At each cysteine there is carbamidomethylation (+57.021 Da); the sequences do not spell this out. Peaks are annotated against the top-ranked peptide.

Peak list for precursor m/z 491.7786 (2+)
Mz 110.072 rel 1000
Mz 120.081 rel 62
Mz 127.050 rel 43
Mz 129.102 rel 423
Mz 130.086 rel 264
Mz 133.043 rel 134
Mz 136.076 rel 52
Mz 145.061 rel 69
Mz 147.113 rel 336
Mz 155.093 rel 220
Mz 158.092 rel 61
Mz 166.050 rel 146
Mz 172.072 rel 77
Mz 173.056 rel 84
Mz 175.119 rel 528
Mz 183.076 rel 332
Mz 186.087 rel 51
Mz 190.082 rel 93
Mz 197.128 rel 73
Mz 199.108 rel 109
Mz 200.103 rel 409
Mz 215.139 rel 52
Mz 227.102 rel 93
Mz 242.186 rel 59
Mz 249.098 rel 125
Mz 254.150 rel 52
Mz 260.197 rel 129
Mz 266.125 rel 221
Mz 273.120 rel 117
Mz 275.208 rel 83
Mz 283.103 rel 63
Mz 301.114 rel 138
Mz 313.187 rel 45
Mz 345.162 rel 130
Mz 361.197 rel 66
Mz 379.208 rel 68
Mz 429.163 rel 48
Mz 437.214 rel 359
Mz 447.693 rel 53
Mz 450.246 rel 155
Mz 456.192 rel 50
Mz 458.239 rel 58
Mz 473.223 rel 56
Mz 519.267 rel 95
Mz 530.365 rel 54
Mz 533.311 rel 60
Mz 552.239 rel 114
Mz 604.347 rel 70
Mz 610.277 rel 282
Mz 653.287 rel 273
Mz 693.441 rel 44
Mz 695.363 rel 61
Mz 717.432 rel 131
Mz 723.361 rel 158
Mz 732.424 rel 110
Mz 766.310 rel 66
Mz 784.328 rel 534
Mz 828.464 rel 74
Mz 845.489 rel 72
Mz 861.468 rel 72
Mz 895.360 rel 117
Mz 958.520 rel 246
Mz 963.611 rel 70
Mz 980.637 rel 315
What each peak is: {"147.113": "y1", "260.197": "y2", "533.311": "y4", "604.347": "y5", "717.432": "y6", "845.489": "y7", "266.125": "b2", "379.208": "b3", "450.246": "b4", "610.277": "b5", "723.361": "b6", "129.102": "y1-18", "130.086": "y1-17", "242.186": "y2-18", "828.464": "y7-17", "249.098": "b2-17", "361.197": "b3-18", "695.363": "a6", "313.187": "internal QLA", "345.162": "internal LAC", "110.072": "imm H", "133.043": "imm C(cam)"}
Top candidate: HQLACLLK (99%)
Modifications: only the fixed ones | Formula: C43H75N13O11S | Monoisotopic mass: 981.5430 Da | Intensity explained: 41% | Precursor neutral mass: 981.543 Da | Order not shown by the fragments: none

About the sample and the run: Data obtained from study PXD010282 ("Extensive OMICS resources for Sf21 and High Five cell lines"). The study covers Spodoptera frugiperda and Trichoplusia ni. Sample details: strain: Sf21; material: cells; extract: tryptic peptides, high pH reversed-phase prefractionated; method: MaxQuant Andromeda peak list, HCD FTMS. Protease for the digest: trypsin. The peak lists were processed by MaxQuant, which moves fragments of known charge to their 1+ m/z.